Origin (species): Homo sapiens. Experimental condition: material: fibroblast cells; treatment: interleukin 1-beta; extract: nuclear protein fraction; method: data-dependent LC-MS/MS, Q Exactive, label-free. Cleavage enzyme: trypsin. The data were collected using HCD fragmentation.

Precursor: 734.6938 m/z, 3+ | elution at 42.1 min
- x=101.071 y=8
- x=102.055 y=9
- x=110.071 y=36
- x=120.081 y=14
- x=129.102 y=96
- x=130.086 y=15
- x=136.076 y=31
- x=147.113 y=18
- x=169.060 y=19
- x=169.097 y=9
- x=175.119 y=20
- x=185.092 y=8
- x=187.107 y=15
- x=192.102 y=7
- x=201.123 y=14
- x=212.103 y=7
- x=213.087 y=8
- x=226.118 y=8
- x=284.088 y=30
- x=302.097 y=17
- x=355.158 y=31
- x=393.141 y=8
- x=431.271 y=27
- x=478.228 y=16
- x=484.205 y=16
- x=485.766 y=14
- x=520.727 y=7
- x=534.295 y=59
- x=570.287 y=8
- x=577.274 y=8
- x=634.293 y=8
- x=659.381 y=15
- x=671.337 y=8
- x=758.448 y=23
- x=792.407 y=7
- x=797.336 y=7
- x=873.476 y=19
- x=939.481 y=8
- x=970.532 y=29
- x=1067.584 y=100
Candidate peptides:
#1 EGDVTSGM(ox)VKDPPDVLDRQK (confidence 90%)
Modified residues: oxidation on M8 | Intensity explained: 68% | Bond coverage: 8 of 19 | Species: Homo sapiens | Order taken from the database: E1-D3, V4-D11, L16-D17, R18-Q19
Matched peaks: 147.113 [y1] | 431.271 [y3] | 659.381 [y5] | 758.448 [y6] | 873.476 [y7] | 970.532 [y8] | 485.766 [y8(2+)] | 1067.584 [y9] | 534.295 [y9(2+)] | 302.097 [b3] | 129.102 [y1-H2O] | 130.086 [y1-NH3] | 169.060 [b2-H2O] | 284.088 [b3-H2O] | 484.205 [b5-H2O] | 102.055 [a1] | 185.092 [internal-DP-CO] | 201.123 [internal-VT] | 213.087 [internal-DP] | 393.141 [internal-TSGM(ox)] | 101.071 [Imm-Q]